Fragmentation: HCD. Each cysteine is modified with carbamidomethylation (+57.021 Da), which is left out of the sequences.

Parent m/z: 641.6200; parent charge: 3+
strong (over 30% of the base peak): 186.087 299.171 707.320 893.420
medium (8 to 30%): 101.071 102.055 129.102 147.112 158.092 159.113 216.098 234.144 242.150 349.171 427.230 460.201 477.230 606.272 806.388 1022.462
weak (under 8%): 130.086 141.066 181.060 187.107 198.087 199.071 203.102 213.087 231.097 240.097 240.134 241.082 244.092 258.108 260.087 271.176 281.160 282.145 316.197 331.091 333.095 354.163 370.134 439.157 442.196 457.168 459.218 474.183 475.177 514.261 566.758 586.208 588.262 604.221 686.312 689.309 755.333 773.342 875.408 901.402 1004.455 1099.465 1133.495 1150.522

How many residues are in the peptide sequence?
The peptide has 18 residues.

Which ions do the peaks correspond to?
147.112 (y1 +K), 234.144 (y2 +S), 349.171 (y3 +D), 477.230 (y4 +Q), 606.272 (y5 +E), 707.320 (y6 +T), 354.163 (y6++), 806.388 (y7 +V), 893.420 (y8 +S), 1022.462 (y9 +E), 1150.522 (y10 +Q), 186.087 (b2 +NA), 299.171 (b3 +L), 427.230 (b4 +Q), 514.261 (b5 +S), 686.312 (b7 +GN(+0.98)), 773.342 (b8 +S), 901.402 (b9 +Q), 129.102 (y1-H2O), 130.086 (y1-NH3), 459.218 (y4-H2O), 460.201 (y4-NH3), 588.262 (y5-H2O), 689.309 (y6-H2O), 875.408 (y8-H2O), 1004.455 (y9-H2O), 1133.495 (y10-NH3), 566.758 (y10-H2O++), 281.160 (b3-H2O), 282.145 (b3-NH3), 755.333 (b8-H2O), 1099.465 (b11-H2O), 158.092 (a2), 271.176 (a3), 159.113 (internal SV-CO), 187.107 (internal SV), 198.087 (internal QS-H2O), 203.102 (internal TE-CO), 213.087 (internal TE-H2O), 216.098 (internal QS), 231.097 (internal TE), 240.097 (internal QE-H2O), 242.150 (internal LQ), 244.092 (internal QD), 258.108 (internal QE), 260.087 (internal SGN(+0.98)), 474.183 (internal TEQD), 101.071 (imm. Q), 102.055 (imm. E)

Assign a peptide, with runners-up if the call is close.
NALQSGN(+0.98)SQESVTEQDSK
Estimated confidence: 98%
Could also be: none found

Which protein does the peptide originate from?
Immunoglobulin kappa constant (IGKC, P01834), residues 45 to 62; it is shared, with other genes numbering 1.

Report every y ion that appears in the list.
y1, y2, y3, y4, y5, y6, y7, y8, y9 and y10.

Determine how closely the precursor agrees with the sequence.
Theoretical m/z 641.6240; mass error -6.2 ppm.